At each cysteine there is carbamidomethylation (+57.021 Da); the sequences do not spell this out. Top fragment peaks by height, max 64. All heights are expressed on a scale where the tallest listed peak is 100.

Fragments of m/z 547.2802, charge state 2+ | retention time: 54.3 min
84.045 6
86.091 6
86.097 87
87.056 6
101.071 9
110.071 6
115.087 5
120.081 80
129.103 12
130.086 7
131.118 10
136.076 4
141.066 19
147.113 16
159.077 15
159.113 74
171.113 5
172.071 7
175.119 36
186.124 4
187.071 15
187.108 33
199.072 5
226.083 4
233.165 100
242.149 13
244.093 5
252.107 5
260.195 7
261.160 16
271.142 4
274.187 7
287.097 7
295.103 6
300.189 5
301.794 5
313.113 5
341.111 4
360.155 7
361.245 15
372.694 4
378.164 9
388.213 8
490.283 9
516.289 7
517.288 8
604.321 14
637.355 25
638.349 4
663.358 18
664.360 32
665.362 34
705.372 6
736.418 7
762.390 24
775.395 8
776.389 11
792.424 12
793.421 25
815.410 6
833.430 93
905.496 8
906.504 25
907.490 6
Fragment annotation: y1 (147.113), y2 (260.195), y3 (361.245), y4 (490.283), y5 (637.355), y6 (736.418), y8 (907.490), b2 (187.071), b3 (244.093), y1-H2O (129.103), y1-NH3 (130.086), y7-NH3 (833.430), b3-H2O (226.083), b4-NH3 (341.111), a2 (159.077), internal GNV (271.142), internal DGN (287.097), internal FET-H2O (360.155), internal FET (378.164), immonium E-H2O (84.045), immonium L/I (86.097), immonium N (87.056), immonium F (120.081)
Interpretation: ADGNVFETIK [near certain, 99%]
Calculated mass: 1092.5451 Da
Share of listed intensity explained: 41%
Protein: WD repeat domain 17 (Wdr17, E9Q271)
Protein positions: 1091-1100
Order taken from the database: A1-D2

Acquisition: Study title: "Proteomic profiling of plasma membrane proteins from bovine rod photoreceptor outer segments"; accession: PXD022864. The study's record names Bos taurus and Mus musculus. The sample: material: retina serial section; section number: 3. The proteins were cleaved with trypsin. The mass spectrometer used was Q Exactive HF, with HCD as the fragmentation method.